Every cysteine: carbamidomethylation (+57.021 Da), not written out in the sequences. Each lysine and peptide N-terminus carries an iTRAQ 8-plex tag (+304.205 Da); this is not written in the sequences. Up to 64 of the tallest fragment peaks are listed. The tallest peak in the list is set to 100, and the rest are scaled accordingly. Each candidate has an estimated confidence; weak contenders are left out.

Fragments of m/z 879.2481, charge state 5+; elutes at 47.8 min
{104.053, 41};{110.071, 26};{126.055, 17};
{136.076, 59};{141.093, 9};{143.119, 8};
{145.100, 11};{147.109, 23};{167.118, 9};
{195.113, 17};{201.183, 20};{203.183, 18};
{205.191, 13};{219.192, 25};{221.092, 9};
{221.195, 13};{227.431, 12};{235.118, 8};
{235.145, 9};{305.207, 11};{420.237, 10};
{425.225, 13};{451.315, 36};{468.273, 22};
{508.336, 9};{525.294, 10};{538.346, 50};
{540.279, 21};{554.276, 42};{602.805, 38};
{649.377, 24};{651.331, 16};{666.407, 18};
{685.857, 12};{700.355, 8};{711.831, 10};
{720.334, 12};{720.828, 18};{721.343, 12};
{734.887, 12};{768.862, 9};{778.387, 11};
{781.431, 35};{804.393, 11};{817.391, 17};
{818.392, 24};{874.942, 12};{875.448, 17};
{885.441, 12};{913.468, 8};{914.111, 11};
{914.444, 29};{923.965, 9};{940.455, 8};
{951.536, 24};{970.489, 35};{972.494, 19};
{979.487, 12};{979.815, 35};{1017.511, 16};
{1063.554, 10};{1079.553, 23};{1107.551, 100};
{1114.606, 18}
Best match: unknown
Observed mass: 4391.204 Da

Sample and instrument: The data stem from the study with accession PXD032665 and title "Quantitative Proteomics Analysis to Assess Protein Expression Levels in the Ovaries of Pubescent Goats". Derived from Capra hircus. The digest was prepared with trypsin. Acquired on Q Exactive HF.